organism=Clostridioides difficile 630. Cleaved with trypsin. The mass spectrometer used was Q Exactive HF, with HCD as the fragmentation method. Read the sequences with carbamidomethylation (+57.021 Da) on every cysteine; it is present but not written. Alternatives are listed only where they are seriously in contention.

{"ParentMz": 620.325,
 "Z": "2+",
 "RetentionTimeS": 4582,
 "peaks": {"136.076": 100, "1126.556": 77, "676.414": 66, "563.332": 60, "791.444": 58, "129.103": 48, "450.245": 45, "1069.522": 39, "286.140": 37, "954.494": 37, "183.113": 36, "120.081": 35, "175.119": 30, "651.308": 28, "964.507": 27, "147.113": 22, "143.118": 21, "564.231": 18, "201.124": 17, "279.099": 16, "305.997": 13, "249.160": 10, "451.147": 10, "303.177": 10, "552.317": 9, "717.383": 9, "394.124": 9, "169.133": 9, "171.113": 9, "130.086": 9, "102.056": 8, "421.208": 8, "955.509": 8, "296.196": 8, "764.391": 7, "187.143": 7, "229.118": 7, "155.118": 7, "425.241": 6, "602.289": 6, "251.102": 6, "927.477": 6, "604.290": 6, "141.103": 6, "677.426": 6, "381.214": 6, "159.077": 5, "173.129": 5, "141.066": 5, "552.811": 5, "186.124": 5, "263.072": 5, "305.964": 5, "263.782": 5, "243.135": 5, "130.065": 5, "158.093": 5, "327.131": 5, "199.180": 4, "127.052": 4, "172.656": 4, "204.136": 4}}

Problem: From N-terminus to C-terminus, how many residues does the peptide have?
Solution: The peptide is 11 residues long.

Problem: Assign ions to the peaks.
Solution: 120.081 is F immonium | 136.076 is Y immonium | 143.118 is a2 | 158.093 is y1-NH3 | 171.113 is b2 | 175.119 is y1 | 201.124 is internal-DI-CO | 229.118 is internal-DI | 251.102 is internal-DY-CO | 279.099 is internal-DY | 286.140 is b3 | 303.177 is y3 | 394.124 is internal-DYD | 450.245 is y4 | 451.147 is internal-GDYD | 563.332 is y5 | 564.231 is b5 | 676.414 is y6 | 791.444 is y7 | 954.494 is y8 | 1069.522 is y9 | 1126.556 is y10

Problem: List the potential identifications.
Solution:
1. IGDYDIIFAGR (0.99)

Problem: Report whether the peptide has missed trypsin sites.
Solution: No, none.

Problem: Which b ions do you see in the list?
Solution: b2, b3 and b5.